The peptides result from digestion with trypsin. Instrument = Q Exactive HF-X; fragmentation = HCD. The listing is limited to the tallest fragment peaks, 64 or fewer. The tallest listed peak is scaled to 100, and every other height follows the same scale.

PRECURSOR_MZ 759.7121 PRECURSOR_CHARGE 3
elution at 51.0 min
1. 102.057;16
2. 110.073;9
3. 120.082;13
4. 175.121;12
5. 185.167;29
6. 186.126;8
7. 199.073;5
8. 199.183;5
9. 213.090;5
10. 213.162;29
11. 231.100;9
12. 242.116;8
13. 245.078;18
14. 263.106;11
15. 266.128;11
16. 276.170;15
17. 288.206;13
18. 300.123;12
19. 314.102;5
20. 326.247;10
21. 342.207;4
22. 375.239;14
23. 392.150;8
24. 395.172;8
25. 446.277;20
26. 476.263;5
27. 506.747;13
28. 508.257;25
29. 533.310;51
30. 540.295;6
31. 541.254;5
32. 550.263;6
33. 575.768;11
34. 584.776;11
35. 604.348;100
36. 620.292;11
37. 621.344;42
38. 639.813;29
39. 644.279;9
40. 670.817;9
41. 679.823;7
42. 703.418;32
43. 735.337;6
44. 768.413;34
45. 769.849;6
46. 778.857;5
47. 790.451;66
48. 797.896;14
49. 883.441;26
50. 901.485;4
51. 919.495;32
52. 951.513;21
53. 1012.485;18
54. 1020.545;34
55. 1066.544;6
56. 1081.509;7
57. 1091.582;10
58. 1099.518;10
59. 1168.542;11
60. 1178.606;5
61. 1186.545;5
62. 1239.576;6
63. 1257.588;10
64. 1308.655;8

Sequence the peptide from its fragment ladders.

The precursor is at m/z 759.7121, its charge is 3+, and its neutral mass is 2276.114 Da.

y ions, from the C-terminus, starting at water plus a proton (19.018):
y1 175.121: +156.103 = R
y2 276.170: +101.049 = T
y3 375.239: +99.069 = V
y4 446.277: +71.038 = A
y5 533.310: +87.033 = S
y6 604.348: +71.038 = A
y7 703.418: +99.070 = V
y8 790.451: +87.033 = S
y9 919.495: +129.044 = E
y10 1020.545: +101.050 = T
y11 1091.582: +71.037 = A
y12 1178.606: +87.024 = S
Gap from the last y ion to MH+: 1098.52 = a stretch of undetermined residues

Here is the b series, read from the N-terminus and starting from a proton (1.007):
b2 266.128: +265.121 = a gap (could be H + Q, in either order)
b3 395.172: +129.044 = E
b4 508.257: +113.085 = L/I
b5 621.344: +113.087 = L/I
b6 768.413: +147.069 = F
b7 883.441: +115.028 = D
b8 1012.485: +129.044 = E
b9 1099.518: +87.033 = S
b10 1186.545: +87.027 = S
b11 1257.588: +71.043 = A

Result: <265.121>ELLFDESSATESVASAVTR, incomplete where a mass is shown. Mass does not tell L from I, so L stands for either.

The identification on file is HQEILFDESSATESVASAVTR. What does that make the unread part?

The gap of 265.121 is HQ, calculated 265.117.
Peptide mass: 2276.092 Da (calculated).

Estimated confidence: 0.99
Assigned peaks: 102.06 is imm E | 110.07 is imm H | 120.08 is imm F | 175.12 is y1 | 213.09 is internal TE-H2O | 231.10 is internal TE | 245.08 is internal DE | 263.11 is internal FD | 266.13 is b2 | 276.17 is y2 | 375.24 is y3 | 392.15 is internal FDE | 395.17 is b3 | 446.28 is y4 | 506.75 is b8(2+) | 508.26 is b4 | 533.31 is y5 | 541.25 is b9-H2O(2+) | 550.26 is b9(2+) | 584.78 is b10-H2O(2+) | 604.35 is y6 | 620.29 is b11-H2O(2+) | 621.34 is b5 | 670.82 is b12-H2O(2+) | 679.82 is b12(2+) | 703.42 is y7 | 735.34 is b13-H2O(2+) | 768.41 is b6 | 778.86 is b14-H2O(2+) | 790.45 is y8 | 883.44 is b7 | 901.49 is y9-H2O | 919.50 is y9 | 1012.49 is b8 | 1020.55 is y10 | 1081.51 is b9-H2O | 1091.58 is y11 | 1099.52 is b9 | 1168.54 is b10-H2O | 1178.61 is y12 | 1186.55 is b10 | 1239.58 is b11-H2O | 1257.59 is b11